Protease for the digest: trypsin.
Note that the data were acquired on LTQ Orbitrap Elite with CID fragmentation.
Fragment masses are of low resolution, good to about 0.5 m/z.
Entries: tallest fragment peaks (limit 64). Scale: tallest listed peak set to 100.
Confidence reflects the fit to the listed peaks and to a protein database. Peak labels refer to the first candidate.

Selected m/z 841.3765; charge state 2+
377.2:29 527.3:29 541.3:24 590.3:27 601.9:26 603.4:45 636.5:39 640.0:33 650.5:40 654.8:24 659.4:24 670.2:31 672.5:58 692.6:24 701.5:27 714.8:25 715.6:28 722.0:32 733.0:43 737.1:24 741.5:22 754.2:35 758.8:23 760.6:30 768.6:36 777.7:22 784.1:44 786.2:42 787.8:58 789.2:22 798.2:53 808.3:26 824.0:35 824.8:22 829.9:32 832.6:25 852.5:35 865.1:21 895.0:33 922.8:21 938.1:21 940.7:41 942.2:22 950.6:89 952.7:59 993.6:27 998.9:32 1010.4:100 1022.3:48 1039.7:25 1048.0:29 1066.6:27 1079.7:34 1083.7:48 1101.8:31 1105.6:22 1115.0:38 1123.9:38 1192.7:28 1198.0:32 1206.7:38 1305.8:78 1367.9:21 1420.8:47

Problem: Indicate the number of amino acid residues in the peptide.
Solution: Length: 15 residues.

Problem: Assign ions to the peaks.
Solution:
377.2 → y3
603.4 → y5
1123.9 → y9
672.5 → b7
950.6 → b9
1079.7 → b10
1192.7 → b11
1305.8 → b12
1420.8 → b13
993.6 → y8-NH3
1105.6 → y9-H2O
541.3 → b6-H2O
832.6 → p-H2O(2+)

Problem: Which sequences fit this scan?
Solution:
* AEDGSVIDYELIDQD | 0.99

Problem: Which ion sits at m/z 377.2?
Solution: m/z: 377.2 | Ion: y3 | Description: the last 3 residues (DQD), charge 1+

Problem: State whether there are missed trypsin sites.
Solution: No, none.

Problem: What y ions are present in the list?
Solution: y3, y5 and y9.